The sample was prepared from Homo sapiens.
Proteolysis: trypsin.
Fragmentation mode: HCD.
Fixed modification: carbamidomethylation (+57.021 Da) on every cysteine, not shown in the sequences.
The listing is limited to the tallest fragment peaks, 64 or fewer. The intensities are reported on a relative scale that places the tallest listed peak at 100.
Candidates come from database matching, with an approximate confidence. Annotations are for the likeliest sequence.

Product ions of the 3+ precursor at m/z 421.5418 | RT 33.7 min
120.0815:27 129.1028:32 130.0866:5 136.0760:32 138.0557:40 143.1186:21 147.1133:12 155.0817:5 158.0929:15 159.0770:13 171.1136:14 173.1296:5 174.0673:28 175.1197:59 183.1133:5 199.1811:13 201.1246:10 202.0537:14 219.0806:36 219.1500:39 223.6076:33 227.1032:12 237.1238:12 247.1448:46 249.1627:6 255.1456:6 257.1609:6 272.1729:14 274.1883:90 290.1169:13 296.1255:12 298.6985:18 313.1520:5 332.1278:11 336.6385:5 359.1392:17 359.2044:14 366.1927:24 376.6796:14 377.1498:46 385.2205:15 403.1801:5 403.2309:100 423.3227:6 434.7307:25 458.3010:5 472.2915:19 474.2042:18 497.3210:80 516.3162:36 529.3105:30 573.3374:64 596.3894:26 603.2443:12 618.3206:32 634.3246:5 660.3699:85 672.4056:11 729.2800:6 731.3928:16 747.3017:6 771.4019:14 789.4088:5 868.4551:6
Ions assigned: 143.1186 = internal GL-CO, 155.0817 = b2-CH4SO, 158.0929 = y1-NH3, 159.0770 = internal AS, 171.1136 = internal GL, 175.1197 = y1, 219.0806 = b2, 227.1032 = internal PE, 257.1609 = y2-NH3, 274.1883 = y2, 290.1169 = b3, 313.1520 = b4-CH4SO, 359.1392 = b4-H2O, 377.1498 = b4, 385.2205 = y3-H2O, 403.2309 = y3, 434.7307 = y8-H2O++, 474.2042 = b5, 516.3162 = y4, 573.3374 = y5, 603.2443 = b6, 660.3699 = y6, 747.3017 = b8, 771.4019 = y7-H2O, 789.4088 = y7, 868.4551 = y8-H2O
Best match: AM[Oxidation]ASPESGLEVR
Chance of being right: 0.99
PTMs: oxidation on M2 | Backbone bonds with an ion: 10 of 11 | From protein: Segment polarity protein dishevelled homolog DVL-3 (DVL3, Q92997) | Residues: 418-429 | Observed mass: 1261.604 Da | Residues whose order the peaks leave open: A1-M2